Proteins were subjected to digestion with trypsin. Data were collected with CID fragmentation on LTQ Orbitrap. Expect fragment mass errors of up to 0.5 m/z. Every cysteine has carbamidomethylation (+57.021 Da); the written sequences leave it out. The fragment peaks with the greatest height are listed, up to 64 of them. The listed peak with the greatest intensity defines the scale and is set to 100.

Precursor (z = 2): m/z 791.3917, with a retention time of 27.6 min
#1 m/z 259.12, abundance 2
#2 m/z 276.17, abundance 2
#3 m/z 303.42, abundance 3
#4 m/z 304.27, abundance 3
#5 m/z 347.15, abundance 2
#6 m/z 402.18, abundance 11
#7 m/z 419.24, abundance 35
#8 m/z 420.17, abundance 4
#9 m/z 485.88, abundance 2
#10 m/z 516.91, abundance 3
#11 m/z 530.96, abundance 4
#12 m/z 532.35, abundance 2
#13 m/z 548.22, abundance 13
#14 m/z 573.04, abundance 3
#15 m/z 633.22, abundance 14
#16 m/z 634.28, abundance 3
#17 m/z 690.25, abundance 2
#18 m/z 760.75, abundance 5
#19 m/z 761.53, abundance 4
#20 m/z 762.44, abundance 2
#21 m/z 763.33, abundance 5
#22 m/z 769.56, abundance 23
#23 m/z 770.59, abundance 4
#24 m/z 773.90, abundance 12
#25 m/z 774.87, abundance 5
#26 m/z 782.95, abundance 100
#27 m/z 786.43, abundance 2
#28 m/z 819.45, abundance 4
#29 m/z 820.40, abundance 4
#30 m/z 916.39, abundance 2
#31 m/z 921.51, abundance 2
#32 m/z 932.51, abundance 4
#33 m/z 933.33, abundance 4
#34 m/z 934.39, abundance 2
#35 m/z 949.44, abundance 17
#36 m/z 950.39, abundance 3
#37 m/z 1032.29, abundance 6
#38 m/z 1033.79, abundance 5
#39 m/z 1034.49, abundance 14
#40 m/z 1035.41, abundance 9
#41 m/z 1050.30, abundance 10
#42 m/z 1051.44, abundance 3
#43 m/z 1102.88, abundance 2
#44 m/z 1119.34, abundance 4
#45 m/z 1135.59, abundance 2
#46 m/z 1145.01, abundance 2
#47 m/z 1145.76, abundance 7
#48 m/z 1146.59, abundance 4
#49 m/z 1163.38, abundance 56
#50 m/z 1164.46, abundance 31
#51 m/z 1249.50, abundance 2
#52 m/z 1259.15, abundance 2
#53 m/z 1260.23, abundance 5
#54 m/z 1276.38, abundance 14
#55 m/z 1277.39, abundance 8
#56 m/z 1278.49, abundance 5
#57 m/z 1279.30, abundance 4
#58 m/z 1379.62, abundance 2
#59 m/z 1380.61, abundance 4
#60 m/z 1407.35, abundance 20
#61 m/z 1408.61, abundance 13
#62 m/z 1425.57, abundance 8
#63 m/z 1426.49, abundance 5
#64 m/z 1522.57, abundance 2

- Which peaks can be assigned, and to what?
  1163.38 [y10]; 419.24 [y3 or b3]; 1164.46 [y10 M+1]; 1407.35 [b12]; 949.44 [b8]; 633.22 [y5]; 1034.49 [y9]; 1276.38 [b11]; 1408.61 [y12-NH3]; 548.22 [b4]; 402.18 [b3-NH3 or y3-NH3]; 1050.30 [b9]; 1035.41 [y9 M+1]; 1277.39 [b11 M+1]; 1425.57 [y12]; 1032.29 [b9-H2O]; 1426.49 [y12 M+1]; 763.33 [b6]; 819.45 [y7]; 530.96 [b4-NH3]; 950.39 [b8 M+1]; 634.28 [y5 M+1]; 1051.44 [b9 M+1]; 1379.62 [a12]; 532.35 [y4]; 916.39 [y8-NH3]; 276.17 [a2]

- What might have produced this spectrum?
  {"RFDETNGETILMR": "secure"}

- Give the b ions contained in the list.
  b4, b6, b8, b9, b11 and b12.

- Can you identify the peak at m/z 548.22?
  mz=548.22; ion=b4; description=the first 4 residues (RFDE), charge 1+

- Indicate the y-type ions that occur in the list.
  y4, y5, y7, y9, y10 and y12.